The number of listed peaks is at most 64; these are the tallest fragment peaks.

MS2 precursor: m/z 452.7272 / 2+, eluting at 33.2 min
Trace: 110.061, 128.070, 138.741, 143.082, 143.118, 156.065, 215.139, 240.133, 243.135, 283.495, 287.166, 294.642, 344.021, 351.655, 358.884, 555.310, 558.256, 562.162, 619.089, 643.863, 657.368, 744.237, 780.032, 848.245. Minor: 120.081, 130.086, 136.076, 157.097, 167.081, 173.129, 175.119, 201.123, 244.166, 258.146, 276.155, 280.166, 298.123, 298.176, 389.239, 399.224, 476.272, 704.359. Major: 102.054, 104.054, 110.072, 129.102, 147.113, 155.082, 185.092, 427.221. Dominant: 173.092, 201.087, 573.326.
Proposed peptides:
1. AEMPSLEK, high, 99%
Mods: none; Monoisotopic mass: 903.4372 Da; Cleavages seen: 6 of 7
Assignments: 173.09 a2; 201.09 b2; 573.33 y5; 102.05 immonium E; 104.05 immonium M; 129.10 y1-H2O; 147.11 y1; 185.09 internal-PS; 427.22 internal-PSLE; 167.08 internal-PS-H2O; 130.09 y1-NH3; 258.15 y2-H2O; 280.17 internal-PSL-H2O; 704.36 y6; 389.24 y3; 476.27 y4; 276.16 y2; 173.13 internal-SL-CO; 298.18 internal-PSL; 157.10 internal-PS-CO; 201.12 internal-SL; 555.31 y5-H2O; 287.17 y5(2+); 243.14 internal-LE; 215.14 internal-LE-CO

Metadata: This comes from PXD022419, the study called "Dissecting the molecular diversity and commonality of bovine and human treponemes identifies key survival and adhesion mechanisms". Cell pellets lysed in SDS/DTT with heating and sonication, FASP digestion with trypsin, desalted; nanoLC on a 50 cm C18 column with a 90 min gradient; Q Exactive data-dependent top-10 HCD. The sample: material: cell pellet. Digestion: trypsin. Data were collected on Q Exactive.